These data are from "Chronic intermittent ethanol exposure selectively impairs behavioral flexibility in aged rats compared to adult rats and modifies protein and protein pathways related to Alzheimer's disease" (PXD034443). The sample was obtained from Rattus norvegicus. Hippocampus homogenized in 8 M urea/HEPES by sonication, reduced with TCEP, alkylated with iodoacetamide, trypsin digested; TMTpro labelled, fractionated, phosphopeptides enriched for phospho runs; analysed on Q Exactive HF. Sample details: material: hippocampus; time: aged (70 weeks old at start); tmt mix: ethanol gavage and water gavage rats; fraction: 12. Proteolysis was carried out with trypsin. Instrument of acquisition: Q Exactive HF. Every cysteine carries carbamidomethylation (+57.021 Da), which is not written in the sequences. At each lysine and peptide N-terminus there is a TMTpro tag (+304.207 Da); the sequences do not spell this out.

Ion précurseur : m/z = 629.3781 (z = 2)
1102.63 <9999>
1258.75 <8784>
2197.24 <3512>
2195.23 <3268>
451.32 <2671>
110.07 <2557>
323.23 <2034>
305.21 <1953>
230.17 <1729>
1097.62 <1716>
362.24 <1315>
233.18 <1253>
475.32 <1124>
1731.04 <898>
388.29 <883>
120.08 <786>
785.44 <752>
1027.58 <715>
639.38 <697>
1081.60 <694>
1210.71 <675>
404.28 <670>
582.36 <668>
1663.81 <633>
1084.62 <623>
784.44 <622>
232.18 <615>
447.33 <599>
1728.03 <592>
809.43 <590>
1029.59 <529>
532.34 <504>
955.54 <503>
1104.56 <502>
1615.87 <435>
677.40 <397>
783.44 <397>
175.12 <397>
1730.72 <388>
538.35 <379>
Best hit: GIGSGMK
P(correct): 90%
Next best: none in contention
Modified residues: only the fixed ones
Elemental formula: C42[13C]14H98N10[15N]4O15S
Cleavages seen: 6 of 6
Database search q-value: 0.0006
Species: Rattus norvegicus
Order taken from the database: none
Assignments: 451.32 is y1, 305.21 is intact tag, 362.24 is b1, 475.32 is b2, 639.38 is y3, 582.36 is y2, 447.33 is a2, 532.34 is b3, 783.44 is y5